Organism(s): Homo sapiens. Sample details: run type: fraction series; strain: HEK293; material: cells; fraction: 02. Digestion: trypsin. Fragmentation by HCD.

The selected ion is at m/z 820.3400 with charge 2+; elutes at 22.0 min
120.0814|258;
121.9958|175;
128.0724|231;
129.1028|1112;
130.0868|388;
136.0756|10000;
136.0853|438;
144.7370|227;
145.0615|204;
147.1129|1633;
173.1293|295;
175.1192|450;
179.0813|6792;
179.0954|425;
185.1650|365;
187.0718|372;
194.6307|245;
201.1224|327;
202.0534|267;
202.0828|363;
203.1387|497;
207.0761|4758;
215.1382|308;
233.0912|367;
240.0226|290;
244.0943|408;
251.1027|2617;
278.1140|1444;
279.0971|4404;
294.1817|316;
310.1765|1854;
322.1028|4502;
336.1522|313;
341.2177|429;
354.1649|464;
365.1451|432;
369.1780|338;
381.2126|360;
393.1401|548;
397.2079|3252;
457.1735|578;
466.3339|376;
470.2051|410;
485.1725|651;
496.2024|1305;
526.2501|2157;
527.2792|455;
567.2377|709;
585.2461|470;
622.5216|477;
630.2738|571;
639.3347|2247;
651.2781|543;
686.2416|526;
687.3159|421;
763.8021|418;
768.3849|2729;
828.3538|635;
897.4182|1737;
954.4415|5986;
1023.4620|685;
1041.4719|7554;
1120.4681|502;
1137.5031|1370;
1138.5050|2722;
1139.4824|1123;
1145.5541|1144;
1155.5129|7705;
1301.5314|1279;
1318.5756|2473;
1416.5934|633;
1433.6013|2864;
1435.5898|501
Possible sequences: {"[Carbamyl]-YDYNSGEELESYK": "secure, 99%"}
Modifications: carbamylation on the N-terminus; Formula: C71H98N16O29; Precursor error: -1.9 ppm; Intensity explained: 77%; From protein: Serine-threonine kinase receptor-associated protein (STRAP, Q9Y3F4); Residues: 250-262; Species: Homo sapiens; Residues the ladder does not order: none
Fragment ions: 129.1028 y1-H2O+; 130.0868 y1-NH3+; 136.0756 Imm-Y; 145.0615 internal SG; 147.1129 y1+; 179.0813 a1+; 187.0718 internal GE; 202.0828 internal NS; 207.0761 b1+; 233.0912 internal SY-H2O; 251.1027 internal SY; 278.1140 internal YN; 279.0971 internal DY; 310.1765 y2+; 322.1028 b2+; 365.1451 internal YNS; 393.1401 internal DYN; 397.2079 y3+; 457.1735 a3+; 526.2501 y4+; 639.3347 y5+; 651.2781 y11-NH3++; 686.2416 b5+; 897.4182 y7+; 954.4415 y8+; 1023.4620 y9-H2O+; 1041.4719 y9+; 1137.5031 y10-H2O+; 1155.5129 y10+; 1318.5756 y11+; 1433.6013 y12+